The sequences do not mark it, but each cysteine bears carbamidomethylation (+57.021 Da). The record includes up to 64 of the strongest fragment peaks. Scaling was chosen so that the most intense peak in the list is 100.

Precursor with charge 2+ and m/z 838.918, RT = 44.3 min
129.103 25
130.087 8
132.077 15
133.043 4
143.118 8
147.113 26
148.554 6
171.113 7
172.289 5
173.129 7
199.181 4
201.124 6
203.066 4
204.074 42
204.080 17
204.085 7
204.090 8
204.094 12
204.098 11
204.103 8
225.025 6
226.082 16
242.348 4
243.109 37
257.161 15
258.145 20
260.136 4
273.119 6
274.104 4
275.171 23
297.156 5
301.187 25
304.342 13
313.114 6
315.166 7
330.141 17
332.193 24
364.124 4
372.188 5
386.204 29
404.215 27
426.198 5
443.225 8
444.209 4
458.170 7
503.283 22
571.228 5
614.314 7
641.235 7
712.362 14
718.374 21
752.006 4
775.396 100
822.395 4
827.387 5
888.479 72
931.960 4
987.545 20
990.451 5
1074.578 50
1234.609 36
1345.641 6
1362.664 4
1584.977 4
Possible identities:
1. LSNQCSVIGSQVEQK, probability 99%
Calculated mass: 1675.8199 Da
Bonds covered: 12 of 14
Observed mass: 1675.821 Da
Order not fixed by the main ion series: L1-S2, S10-Q11
Assigned peaks: y(1)+ +K 147.113; y(2)+ +Q 275.171; y(3)+ +E 404.215; y(4)+ +V 503.283; y(6)+ +SQ 718.374; y(7)+ +G 775.396; y(8)+ +I 888.479; y(9)+ +V 987.545; y(10)+ +S 1074.578; y(11)+ +C 1234.609; y(12)+ +Q 1362.664; b(2)+ +LS 201.124; b(3)+ +N 315.166; b(4)+ +Q 443.225; y(1)-H2O+ 129.103; y(1)-NH3+ 130.087; y(2)-H2O+ 257.161; y(2)-NH3+ 258.145; y(3)-H2O+ 386.204; y(5)-NH3+ 614.314; y(12)-NH3+ 1345.641; b(3)-H2O+ 297.156; b(4)-NH3+ 426.198; a(2)+ 173.129; internal IG-CO 143.118; internal IG 171.113; internal NQ 243.109; internal GSQ 273.119; internal SNQ 330.141; internal GSQV 372.188; internal SQVE 444.209; C(cam) immonium 133.043

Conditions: Proteins were proteolysed with trypsin. What were the spectra measured on? Q Exactive.